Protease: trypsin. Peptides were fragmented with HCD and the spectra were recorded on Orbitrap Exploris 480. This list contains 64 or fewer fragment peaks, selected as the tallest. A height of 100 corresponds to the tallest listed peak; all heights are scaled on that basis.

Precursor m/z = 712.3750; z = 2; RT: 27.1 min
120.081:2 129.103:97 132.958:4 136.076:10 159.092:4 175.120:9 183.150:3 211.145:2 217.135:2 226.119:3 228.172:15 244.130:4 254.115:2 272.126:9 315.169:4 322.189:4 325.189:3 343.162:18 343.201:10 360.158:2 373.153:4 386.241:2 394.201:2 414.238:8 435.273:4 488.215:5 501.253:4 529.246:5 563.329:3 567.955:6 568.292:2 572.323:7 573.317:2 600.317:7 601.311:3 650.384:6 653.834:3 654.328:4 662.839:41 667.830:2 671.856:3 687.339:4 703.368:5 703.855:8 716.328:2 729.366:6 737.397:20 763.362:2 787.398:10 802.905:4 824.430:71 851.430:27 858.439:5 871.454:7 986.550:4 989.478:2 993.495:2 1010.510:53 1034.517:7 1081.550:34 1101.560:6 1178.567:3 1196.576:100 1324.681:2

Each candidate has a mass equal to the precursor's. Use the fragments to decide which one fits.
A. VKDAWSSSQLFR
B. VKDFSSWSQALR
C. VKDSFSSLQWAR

The peptide is VKDAWSSSQLFR (A).

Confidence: high, 99%
Ion assignments:
120.081 imm. F
159.092 imm. W
175.120 y1+
211.145 b2-NH3+
228.172 b2+
244.130 int KD
315.169 int KDA
322.189 y2+
325.189 b3-H2O+
343.201 b3+
373.153 int DAW
386.241 a4+
414.238 b4+
435.273 y3+
563.329 y4+
572.323 a5+
600.317 b5+
653.834 y11-H2O++
654.328 y11-NH3++
662.839 y11++
703.368 p-H2O++
703.855 p-NH3++
737.397 y6+
824.430 y7+
989.478 b9+
1010.510 y8+
1081.550 y9+
1178.567 y10-H2O+
1196.576 y10+
1324.681 y11+